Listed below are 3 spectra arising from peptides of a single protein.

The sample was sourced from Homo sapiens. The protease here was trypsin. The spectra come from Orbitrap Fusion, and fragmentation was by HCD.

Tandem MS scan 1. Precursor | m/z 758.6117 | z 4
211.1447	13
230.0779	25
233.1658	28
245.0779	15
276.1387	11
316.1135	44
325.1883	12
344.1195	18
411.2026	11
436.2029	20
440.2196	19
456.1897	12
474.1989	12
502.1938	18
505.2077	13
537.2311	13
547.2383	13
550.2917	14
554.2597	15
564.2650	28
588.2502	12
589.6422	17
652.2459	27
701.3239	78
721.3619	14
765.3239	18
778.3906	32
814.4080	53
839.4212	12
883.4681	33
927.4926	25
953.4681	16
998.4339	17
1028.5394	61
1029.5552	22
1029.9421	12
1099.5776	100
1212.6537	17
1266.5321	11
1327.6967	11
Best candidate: ADEWLM(ox)KNM(ox)DPLNDNIATLLHQSSDK (0.99)
Identified fragments:
  211.1447 internal-PL
  230.0779 internal-ND
  245.0779 internal-DE
  276.1387 internal-M(ox)K
  316.1135 b3
  325.1883 internal-PLN
  344.1195 internal-NDN
  436.2029 y4
  474.1989 a4
  502.1938 b4
  505.2077 internal-KNM(ox)D
  547.2383 y5-NH3
  550.2917 y10++
  554.2597 internal-PLNDN
  564.2650 y5
  701.3239 y6
  721.3619 y13++
  778.3906 y14++
  814.4080 y7
  883.4681 y16++
  927.4926 y8
  1028.5394 y9
  1099.5776 y10
  1212.6537 y11

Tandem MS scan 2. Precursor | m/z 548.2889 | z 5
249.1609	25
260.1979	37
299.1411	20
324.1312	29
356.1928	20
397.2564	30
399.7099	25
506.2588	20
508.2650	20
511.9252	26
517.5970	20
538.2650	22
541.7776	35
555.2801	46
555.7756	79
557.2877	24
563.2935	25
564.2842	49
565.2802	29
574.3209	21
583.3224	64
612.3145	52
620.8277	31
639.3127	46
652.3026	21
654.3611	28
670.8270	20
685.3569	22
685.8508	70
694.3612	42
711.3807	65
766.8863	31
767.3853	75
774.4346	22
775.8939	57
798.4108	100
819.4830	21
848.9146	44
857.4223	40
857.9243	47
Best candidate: QAKEERTFHIFYYLLSGAGEHLK (0.99)
Identified fragments:
  260.1979 y2
  324.1312 internal-GEH
  356.1928 y7++
  397.2564 y3
  399.7099 y8++
  517.5970 b12+++
  555.2801 b9-H2O++
  555.7756 b9-NH3++
  564.2842 b9++
  583.3224 y5
  612.3145 b10-NH3++
  620.8277 b10++
  654.3611 y6
  685.3569 b11-H2O++
  685.8508 b11-NH3++
  694.3612 b11++
  711.3807 y7
  766.8863 b12-H2O++
  767.3853 b12-NH3++
  775.8939 b12++
  798.4108 y8
  848.9146 b13-NH3++
  857.4223 b13++
  857.9243 b13++ M+1

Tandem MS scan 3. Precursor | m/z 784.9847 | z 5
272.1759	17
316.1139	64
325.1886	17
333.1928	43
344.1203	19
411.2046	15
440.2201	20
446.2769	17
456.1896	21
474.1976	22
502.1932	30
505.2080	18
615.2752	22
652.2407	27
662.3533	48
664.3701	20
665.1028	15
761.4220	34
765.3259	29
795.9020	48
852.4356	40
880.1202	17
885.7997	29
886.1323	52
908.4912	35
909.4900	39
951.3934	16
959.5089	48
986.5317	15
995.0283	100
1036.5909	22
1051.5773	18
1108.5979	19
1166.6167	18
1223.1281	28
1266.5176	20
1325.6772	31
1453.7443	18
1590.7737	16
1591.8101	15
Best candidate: ADEWLM(ox)KNM(ox)DPLNDNIATLLHQSSDKFVSELWK (0.99)
Identified fragments:
  316.1139 b3
  325.1886 internal-PLN
  333.1928 y2
  344.1203 internal-NDN
  446.2769 y3
  474.1976 a4
  502.1932 b4
  505.2080 internal-KNM(ox)D
  615.2752 b5
  662.3533 y5
  761.4220 y6
  795.9020 y13++
  852.4356 y14++
  885.7997 y23+++
  886.1323 y23+++ M+1
  908.4912 y7
  909.4900 y7 M+1
  959.5089 y16++
  995.0283 y17++
  1036.5909 y8
  1051.5773 y18++
  1108.5979 y19++
  1223.1281 y21++
  1266.5176 b10
  1325.6772 y11
  1453.7443 y12

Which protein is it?
Myosin-9 (MYH9, P35579).